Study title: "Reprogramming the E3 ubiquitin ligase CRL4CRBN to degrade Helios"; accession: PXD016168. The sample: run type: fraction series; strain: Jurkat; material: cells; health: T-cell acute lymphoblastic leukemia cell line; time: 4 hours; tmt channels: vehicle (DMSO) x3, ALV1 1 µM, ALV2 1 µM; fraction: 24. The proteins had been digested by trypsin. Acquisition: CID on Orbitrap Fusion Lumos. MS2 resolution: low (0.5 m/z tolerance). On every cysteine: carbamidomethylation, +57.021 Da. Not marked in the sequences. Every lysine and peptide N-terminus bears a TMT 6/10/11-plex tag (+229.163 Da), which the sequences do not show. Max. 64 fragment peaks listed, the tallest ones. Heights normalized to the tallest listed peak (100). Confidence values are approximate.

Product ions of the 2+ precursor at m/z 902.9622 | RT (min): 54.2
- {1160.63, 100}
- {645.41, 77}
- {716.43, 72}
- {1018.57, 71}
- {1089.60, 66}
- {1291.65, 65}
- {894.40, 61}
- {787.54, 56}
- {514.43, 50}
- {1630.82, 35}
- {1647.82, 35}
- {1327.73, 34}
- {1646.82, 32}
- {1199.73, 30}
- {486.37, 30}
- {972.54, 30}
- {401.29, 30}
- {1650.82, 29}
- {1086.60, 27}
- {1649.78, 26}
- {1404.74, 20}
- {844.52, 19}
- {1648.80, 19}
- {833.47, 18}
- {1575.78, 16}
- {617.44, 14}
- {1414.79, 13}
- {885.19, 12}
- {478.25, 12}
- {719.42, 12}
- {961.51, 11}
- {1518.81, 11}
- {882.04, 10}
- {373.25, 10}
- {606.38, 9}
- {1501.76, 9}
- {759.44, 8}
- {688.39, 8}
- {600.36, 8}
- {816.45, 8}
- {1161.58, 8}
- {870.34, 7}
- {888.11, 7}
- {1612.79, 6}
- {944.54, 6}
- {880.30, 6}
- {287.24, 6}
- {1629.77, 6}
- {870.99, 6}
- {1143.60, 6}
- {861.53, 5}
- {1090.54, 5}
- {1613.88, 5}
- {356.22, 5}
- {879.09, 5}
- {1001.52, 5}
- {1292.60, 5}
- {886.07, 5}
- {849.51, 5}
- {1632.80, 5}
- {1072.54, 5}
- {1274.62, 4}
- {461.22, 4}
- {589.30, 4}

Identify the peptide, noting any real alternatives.
GNLMAAGQNLQSSER
Estimated confidence: almost certain, 99%

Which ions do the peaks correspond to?
1160.63 y11+; 645.41 b4+; 716.43 b5+; 1018.57 y9+; 1089.60 y10+; 1291.65 y12+; 894.40 parent-H2O++; 787.54 b6+; 514.43 b3+; 1630.82 b14+; 1327.73 b11+; 1199.73 b10+; 486.37 a3+; 972.54 b8+; 401.29 b2+; 1086.60 b9+; 1404.74 y13+; 844.52 b7+; 833.47 y7+; 617.44 a4+; 1414.79 b12+; 478.25 y4+; 719.42 y6+; 961.51 y8+; 1518.81 y14+; 373.25 a2+ or y3-H2O+; 606.38 y5+; 1501.76 b13+ or y14-NH3+; 759.44 a6+; 688.39 a5+; 1161.58 y11+ iso1; 1612.79 b14-H2O+; 287.24 b1+; 1143.60 y11-NH3+; 1090.54 y10+ iso1; 1001.52 y9-NH3+; 1292.60 y12+ iso1; 1072.54 y10-NH3+; 1274.62 y12-NH3+; 461.22 y4-NH3+; 589.30 y5-NH3+

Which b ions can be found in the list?
b1, b2, b3, b4, b5, b6, b7, b8, b9, b10, b11, b12 and b14.